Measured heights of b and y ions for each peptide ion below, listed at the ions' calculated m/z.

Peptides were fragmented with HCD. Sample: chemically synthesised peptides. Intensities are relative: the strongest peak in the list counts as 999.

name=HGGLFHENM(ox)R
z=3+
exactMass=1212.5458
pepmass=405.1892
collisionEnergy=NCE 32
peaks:
175.119|178 y1
195.088|274 b2
252.109|253 b3
322.154|18 y2
325.164|282 b6++
351.653|212 y5++
365.193|751 b4
389.685|204 b7++
425.187|71 y6++
436.197|133 y3
446.707|86 b8++
481.729|7 y7++
510.240|19 y8++
512.262|999 b5
538.751|68 y9++
565.240|286 y4
649.320|50 b6
702.299|90 y5
849.367|21 y6

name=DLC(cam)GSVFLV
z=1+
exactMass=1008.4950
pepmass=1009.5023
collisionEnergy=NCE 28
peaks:
231.170|171 y2
378.239|227 y3
389.149|460 b3
446.170|500 b4
533.202|778 b5
632.271|474 b6
779.339|999 b7
892.423|342 b8

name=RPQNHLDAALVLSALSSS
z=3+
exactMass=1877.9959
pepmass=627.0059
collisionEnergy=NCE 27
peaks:
193.082|137 y2
280.114|78 y3
317.164|28 b5++
373.706|32 b6++
393.198|15 y4
431.220|44 b7++
464.235|11 y5
466.738|70 b8++
496.263|13 b4
502.257|396 b9++
558.799|739 b10++
608.333|999 b11++
633.322|26 b5
664.351|9 y7
664.875|461 b12++
708.391|241 b13++
743.910|89 b14++
746.406|8 b6
800.452|64 b15++
843.968|37 b16++
861.433|12 b7
932.470|16 b8
1003.507|27 b9
1116.591|27 b10
1215.659|26 b11

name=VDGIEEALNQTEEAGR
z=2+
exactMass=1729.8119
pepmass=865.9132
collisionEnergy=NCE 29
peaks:
175.119|108 y1
215.103|190 b2
232.140|619 y2
272.124|999 b3
303.178|320 y3
385.208|166 b4
432.220|272 y4
452.710|7 y8++
509.252|7 y9++
514.251|89 b5
544.770|4 y10++
561.263|201 y5
609.291|6 y11++
643.293|64 b6
662.310|368 y6
673.813|16 y12++
714.330|131 b7
758.866|4 y14++
790.369|265 y7
816.379|3 y15++
827.415|44 b8
904.412|854 y8
941.457|19 b9
1017.496|596 y9
1069.516|18 b10
1088.533|574 y10
1170.564|7 b11
1217.576|480 y11
1299.606|4 b12
1346.618|607 y12
1428.649|4 b13
1459.702|12 y13
1499.686|49 b14
1516.724|35 y14
1631.751|13 y15

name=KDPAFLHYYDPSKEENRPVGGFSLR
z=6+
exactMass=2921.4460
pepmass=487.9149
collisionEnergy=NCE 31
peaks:
144.605|13 y2++
175.119|318 y1
188.121|111 y3++
244.129|178 b2
261.655|40 y4++
288.203|450 y2
341.182|182 b3
375.235|999 y3
405.219|123 b7++
412.219|122 b4
486.751|83 b8++
496.935|40 y13+++
522.303|65 y4
525.946|37 y14+++
551.809|60 y10++
558.297|365 y15+++
559.287|121 b5
568.282|52 b9++
616.331|48 y11++
625.796|244 b10++
636.346|73 y6
672.372|108 b6
680.852|173 y12++
705.348|51 y18+++
717.838|23 b12++
744.900|67 y13++
751.035|37 y19+++
788.416|100 y14++
801.057|32 b21+++
809.430|44 b7
836.942|39 y15++
1250.584|23 b10

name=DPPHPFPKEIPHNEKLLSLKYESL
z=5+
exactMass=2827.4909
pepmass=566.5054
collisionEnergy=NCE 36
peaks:
110.071|644 Imm-H
132.102|999 y1
213.087|371 b2
219.134|447 y2
310.140|65 b3
447.199|77 b4
511.240|32 y4
525.291|41 y13+++
557.642|75 y14+++
597.361|31 y10++
638.351|34 y16+++
639.335|299 y5
713.400|350 y18+++
718.903|72 y12++
752.419|156 y6
762.423|62 y19+++
773.427|49 b20+++
794.774|204 y20+++
835.959|200 y14++
839.451|271 y7
840.460|79 y21+++
892.501|49 y15++
952.535|101 y8
1069.596|94 y18++

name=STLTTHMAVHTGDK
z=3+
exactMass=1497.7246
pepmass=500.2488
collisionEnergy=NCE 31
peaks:
147.113|110 y1
189.087|428 b2
262.140|43 y2
279.138|64 y5++
302.171|9 b3
319.161|106 y3
328.672|19 y6++
364.190|12 y7++
403.219|10 b4
420.209|259 y4
429.711|85 y8++
498.240|614 y9++
540.269|108 b10++
548.764|418 y10++
557.268|223 y5
590.793|119 b11++
599.288|784 y11++
655.830|999 y12++
656.336|907 y6
676.817|37 b13++
706.354|128 y13++
727.373|344 y7
772.366|9 b7
843.403|20 b8
858.414|391 y8
942.471|21 b9
995.473|108 y9
1096.520|36 y10
1197.568|18 y11